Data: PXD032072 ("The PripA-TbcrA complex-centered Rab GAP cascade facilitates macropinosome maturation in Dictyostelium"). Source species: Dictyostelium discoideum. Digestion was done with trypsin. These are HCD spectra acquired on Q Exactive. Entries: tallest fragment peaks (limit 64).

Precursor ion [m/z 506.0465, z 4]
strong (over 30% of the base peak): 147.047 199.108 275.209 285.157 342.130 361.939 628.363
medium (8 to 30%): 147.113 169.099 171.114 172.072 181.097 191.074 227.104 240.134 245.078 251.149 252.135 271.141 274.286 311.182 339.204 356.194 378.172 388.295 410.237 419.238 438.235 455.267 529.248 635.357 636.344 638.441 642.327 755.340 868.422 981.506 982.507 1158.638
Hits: {"VNGLAPTIPEDLYHLIKK": "90%"}
Theoretical neutral mass: 2020.1357 Da; Intensity explained: 50%; Bonds covered: 8 of 17; Taxon: Dictyostelium discoideum
Marked peaks: 147.113: y1; 271.141: b3; 275.209: y2; 285.157: internal NGL; 339.204: internal GLAP; 342.130: internal PED; 356.194: internal NGLA; 388.295: y3; 419.238: y10+++; 438.235: b5-NH3; 455.267: b5; 628.363: y10++; 635.357: b7-H2O; 636.344: b7-NH3; 638.441: y5; 755.340: internal PEDLYH; 1158.638: y9